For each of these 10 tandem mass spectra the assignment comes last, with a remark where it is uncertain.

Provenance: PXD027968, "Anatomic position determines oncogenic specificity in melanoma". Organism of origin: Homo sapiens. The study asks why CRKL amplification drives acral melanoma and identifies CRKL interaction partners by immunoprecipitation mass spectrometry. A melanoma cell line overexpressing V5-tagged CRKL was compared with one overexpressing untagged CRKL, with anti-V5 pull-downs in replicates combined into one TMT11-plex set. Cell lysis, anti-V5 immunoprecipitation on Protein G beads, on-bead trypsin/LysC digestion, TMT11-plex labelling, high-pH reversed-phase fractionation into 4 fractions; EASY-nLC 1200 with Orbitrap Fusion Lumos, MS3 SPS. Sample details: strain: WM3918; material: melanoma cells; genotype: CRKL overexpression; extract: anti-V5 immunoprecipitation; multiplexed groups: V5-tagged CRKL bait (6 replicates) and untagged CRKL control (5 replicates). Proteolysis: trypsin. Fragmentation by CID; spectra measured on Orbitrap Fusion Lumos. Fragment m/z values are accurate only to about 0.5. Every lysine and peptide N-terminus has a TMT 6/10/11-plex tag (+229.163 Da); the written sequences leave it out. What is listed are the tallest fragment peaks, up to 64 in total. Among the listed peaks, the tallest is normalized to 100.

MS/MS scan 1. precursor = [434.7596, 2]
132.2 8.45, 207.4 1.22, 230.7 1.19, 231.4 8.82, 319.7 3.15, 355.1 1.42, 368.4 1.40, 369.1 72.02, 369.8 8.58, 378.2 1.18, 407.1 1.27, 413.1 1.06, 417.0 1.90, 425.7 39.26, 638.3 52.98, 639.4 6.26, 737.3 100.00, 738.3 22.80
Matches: unidentified
Neutral mass: 867.505 Da

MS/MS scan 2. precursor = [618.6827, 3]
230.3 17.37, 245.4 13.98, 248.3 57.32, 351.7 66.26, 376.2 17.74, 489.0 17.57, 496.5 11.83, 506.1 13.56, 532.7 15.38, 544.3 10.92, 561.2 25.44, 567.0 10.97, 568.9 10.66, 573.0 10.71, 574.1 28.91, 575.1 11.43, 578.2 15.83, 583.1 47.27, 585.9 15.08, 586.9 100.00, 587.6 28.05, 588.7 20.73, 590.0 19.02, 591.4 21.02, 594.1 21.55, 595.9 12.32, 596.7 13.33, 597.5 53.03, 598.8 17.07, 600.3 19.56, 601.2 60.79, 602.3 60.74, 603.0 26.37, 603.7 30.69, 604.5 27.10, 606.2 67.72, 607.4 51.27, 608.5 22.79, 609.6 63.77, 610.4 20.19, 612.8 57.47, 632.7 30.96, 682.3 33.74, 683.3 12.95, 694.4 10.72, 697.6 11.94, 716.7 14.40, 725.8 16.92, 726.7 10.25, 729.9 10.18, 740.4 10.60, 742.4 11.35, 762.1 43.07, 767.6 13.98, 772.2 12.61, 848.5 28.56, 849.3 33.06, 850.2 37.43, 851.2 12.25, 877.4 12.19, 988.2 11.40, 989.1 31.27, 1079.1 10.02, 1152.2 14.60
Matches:
#1 KDTSSSTVVSTQR - 0.60
#2 another sequence or form - 0.40
Neutral mass: 1853.026 Da
Ion assignments: [(877.4, "y8"), (587.6, "b1"), (351.7, "b2²⁺"), (532.7, "b6²⁺"), (583.1, "b7²⁺"), (632.7, "b8²⁺"), (682.3, "b9²⁺"), (725.8, "b10²⁺"), (767.6, "b11-H2O²⁺"), (612.8, "precursor-H2O³⁺")]

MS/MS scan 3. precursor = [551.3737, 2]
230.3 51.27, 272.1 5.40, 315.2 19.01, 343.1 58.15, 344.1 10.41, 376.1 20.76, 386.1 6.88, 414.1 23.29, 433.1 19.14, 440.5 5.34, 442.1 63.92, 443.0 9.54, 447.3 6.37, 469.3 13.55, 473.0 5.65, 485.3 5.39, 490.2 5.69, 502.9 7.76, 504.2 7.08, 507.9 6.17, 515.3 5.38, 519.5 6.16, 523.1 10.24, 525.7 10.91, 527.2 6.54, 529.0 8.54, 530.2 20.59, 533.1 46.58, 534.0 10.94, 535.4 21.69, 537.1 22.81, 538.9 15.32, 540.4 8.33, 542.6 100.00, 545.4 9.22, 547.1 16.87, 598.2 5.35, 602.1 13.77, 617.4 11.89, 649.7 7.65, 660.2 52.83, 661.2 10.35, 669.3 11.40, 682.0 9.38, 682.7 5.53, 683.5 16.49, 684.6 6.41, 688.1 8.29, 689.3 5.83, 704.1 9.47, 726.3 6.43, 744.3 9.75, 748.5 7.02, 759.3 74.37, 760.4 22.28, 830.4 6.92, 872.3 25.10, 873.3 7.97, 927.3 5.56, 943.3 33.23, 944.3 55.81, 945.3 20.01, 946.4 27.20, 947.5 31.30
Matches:
#1 LAAAIGK - 0.35
#2 another sequence or form - 0.65
Neutral mass: 1100.733 Da
Ion assignments: [(376.1, "y1"), (433.1, "y2"), (617.4, "y4"), (759.3, "y6"), (343.1, "b1"), (414.1, "b2"), (485.3, "b3"), (669.3, "b5"), (726.3, "b6"), (315.2, "a1"), (386.1, "a2"), (542.6, "precursor-H2O²⁺"), (760.4, "y6 isotope")]

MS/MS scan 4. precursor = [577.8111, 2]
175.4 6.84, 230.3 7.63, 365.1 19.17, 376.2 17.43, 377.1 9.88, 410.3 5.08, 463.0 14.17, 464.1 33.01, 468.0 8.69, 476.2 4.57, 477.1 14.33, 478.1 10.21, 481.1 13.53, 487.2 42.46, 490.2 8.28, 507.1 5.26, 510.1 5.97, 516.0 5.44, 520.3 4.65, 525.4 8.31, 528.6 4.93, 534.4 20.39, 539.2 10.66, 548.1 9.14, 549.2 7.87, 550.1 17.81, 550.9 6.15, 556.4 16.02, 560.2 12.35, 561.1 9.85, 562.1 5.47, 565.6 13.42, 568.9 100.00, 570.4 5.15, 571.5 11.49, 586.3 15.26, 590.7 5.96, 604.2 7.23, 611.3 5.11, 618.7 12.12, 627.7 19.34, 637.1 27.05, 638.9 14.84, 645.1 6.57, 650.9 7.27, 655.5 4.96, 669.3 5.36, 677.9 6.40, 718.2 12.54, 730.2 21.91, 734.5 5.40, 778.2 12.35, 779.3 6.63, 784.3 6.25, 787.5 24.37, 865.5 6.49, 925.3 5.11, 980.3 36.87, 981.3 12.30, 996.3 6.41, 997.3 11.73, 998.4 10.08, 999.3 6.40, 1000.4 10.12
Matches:
#1 FLNNFDR - 0.55
#2 another sequence or form - 0.45
Neutral mass: 1153.608 Da
Ion assignments: [(778.2, "y6"), (490.2, "b2"), (604.2, "b3"), (718.2, "b4"), (865.5, "b5"), (980.3, "b6"), (586.3, "b3-H2O"), (568.9, "precursor-H2O²⁺"), (779.3, "y6 isotope"), (981.3, "b6 isotope")]

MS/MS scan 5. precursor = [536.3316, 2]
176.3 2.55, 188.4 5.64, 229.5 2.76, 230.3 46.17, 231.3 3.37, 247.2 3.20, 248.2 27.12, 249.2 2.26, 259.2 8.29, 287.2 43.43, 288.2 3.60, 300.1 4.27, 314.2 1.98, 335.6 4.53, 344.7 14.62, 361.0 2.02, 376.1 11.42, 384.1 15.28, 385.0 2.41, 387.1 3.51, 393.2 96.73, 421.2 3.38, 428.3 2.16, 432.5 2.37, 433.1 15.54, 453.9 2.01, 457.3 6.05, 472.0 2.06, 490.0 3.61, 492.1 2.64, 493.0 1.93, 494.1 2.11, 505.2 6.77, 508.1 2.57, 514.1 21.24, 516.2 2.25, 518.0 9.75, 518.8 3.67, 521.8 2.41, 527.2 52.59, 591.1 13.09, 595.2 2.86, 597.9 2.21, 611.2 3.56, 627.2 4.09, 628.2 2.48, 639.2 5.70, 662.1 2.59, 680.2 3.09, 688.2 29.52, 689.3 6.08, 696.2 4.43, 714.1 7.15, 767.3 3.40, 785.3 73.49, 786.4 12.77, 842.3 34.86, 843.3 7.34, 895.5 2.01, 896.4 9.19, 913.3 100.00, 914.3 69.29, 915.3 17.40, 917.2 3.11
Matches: unassigned
Neutral mass: 1070.649 Da

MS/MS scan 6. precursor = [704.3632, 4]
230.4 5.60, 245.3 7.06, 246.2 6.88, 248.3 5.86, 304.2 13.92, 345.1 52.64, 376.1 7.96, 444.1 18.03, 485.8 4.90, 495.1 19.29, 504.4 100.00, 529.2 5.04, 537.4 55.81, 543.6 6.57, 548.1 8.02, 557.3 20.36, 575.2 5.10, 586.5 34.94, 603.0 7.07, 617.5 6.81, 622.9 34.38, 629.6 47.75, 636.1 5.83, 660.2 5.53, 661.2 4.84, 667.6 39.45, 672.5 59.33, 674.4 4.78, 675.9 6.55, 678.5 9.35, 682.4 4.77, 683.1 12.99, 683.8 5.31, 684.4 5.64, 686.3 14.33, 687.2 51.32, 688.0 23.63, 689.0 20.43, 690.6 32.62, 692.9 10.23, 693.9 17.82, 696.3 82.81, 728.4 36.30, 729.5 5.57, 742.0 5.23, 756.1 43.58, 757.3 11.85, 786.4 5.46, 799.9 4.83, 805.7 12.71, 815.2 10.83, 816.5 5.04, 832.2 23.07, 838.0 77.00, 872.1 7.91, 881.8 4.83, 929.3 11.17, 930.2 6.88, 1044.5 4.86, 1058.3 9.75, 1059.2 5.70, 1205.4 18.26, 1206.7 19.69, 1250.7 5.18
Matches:
#1 KPSTEGGEEHVFENSPVLDER - 0.90
Calculated monoisotopic mass: 2813.4237 Da
Error: -0.0 ppm
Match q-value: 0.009
Neutral mass: 2813.424 Da
Ion assignments: [(304.2, "y2"), (728.4, "y6"), (815.2, "y7"), (929.3, "y8"), (1058.3, "y9"), (1205.4, "y10"), (684.4, "b2"), (622.9, "b8²⁺"), (687.2, "b9²⁺"), (756.1, "b10²⁺"), (504.4, "b10³⁺"), (805.7, "b11²⁺"), (537.4, "b11³⁺"), (629.6, "b13³⁺"), (838.0, "b19³⁺"), (678.5, "b9-H2O²⁺"), (586.5, "y15³⁺ or b12³⁺"), (667.6, "b14³⁺ or b2-NH3"), (729.5, "y6 isotope"), (930.2, "y8 isotope"), (1059.2, "y9 isotope")]

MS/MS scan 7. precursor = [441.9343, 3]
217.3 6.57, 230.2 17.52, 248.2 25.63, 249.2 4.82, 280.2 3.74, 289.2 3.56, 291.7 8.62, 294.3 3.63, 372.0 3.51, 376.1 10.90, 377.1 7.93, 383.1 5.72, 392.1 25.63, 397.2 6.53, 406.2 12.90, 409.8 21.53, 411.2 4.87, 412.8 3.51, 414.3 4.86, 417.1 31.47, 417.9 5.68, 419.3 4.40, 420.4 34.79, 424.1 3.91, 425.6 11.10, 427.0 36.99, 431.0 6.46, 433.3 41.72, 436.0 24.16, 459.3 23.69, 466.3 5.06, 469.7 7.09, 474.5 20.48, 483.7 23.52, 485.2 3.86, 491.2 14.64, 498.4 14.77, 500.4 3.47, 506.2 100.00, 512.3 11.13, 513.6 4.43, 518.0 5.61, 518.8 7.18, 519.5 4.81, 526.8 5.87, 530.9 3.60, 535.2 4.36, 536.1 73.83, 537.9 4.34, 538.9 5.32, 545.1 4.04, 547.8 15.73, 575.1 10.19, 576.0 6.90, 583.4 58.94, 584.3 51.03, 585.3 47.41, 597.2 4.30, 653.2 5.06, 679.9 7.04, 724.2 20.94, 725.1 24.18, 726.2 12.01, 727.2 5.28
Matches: no confident match
Neutral mass: 1322.781 Da

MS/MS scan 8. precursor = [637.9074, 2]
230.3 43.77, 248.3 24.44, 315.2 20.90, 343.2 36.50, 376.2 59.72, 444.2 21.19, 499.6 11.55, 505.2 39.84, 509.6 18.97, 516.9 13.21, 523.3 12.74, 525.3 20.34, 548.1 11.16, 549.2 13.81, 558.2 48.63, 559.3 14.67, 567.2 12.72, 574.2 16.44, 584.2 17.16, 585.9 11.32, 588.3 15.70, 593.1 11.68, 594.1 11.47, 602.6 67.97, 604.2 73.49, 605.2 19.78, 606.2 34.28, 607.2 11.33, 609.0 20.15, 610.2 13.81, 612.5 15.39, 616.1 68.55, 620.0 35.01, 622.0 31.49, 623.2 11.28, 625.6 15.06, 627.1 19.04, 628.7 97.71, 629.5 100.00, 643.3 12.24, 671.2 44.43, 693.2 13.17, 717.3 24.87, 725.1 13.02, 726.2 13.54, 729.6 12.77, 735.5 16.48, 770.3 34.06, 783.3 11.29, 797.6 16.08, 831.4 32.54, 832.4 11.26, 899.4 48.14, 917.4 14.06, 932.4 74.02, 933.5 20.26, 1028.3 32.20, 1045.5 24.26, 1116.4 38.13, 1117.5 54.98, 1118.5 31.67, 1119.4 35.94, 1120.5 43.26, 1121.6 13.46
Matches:
#1 LTNIVEK - 0.85
#2 another sequence or form - 0.15
Calculated monoisotopic mass: 1273.8011 Da
Error: -0.7 ppm
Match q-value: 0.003
Neutral mass: 1273.800 Da
Ion assignments: [(376.2, "y1"), (505.2, "y2"), (604.2, "y3"), (717.3, "y4"), (831.4, "y5"), (932.4, "y6"), (343.2, "b1"), (444.2, "b2"), (558.2, "b3"), (671.2, "b4"), (770.3, "b5"), (899.4, "b6"), (315.2, "a1"), (643.3, "a4"), (628.7, "precursor-H2O²⁺"), (559.3, "b3 isotope"), (605.2, "y3 isotope"), (832.4, "y5 isotope"), (933.5, "y6 isotope")]

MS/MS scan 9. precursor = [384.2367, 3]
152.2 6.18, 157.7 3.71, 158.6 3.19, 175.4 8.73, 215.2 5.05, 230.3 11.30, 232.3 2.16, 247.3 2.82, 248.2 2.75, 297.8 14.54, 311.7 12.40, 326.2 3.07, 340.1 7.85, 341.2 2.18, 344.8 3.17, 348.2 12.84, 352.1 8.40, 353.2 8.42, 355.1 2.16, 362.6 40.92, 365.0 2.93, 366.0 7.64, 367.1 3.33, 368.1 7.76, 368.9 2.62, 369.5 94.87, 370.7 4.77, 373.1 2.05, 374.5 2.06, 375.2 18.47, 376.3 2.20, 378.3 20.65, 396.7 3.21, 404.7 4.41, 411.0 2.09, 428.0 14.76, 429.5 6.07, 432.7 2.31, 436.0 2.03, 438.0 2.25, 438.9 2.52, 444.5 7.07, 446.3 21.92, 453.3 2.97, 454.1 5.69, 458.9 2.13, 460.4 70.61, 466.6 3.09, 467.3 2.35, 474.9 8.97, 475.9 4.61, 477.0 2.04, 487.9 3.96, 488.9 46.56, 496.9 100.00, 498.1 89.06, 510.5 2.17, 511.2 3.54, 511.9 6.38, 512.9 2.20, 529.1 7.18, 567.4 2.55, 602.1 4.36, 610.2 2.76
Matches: not identified
Neutral mass: 1149.688 Da

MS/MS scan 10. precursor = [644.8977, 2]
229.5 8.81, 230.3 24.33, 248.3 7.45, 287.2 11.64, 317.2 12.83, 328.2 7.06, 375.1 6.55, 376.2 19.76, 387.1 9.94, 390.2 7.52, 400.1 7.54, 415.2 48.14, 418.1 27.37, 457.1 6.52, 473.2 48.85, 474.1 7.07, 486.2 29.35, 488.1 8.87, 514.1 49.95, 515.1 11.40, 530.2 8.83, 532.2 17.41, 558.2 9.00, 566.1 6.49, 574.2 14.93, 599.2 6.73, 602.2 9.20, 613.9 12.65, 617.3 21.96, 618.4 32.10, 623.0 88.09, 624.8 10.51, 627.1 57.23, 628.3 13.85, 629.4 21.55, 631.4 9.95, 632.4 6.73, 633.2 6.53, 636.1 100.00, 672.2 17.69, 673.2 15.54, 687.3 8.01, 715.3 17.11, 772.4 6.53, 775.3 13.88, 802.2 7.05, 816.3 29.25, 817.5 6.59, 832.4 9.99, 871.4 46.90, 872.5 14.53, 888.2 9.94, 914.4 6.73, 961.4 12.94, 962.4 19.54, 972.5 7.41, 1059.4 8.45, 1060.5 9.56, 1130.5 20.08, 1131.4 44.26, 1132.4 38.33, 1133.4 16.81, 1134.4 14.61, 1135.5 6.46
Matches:
#1 STPSLTPK - 0.90
Calculated monoisotopic mass: 1287.7804 Da
Error: +0.3 ppm
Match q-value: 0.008
Neutral mass: 1287.781 Da
Ion assignments: [(376.2, "y1"), (473.2, "y2"), (574.2, "y3"), (687.3, "y4"), (871.4, "y6"), (972.5, "y7"), (317.2, "b1"), (418.1, "b2"), (602.2, "b4"), (715.3, "b5"), (816.3, "b6"), (400.1, "b2-H2O"), (390.2, "a2"), (636.1, "precursor-H2O²⁺"), (474.1, "y2 isotope"), (817.5, "b6 isotope"), (872.5, "y6 isotope")]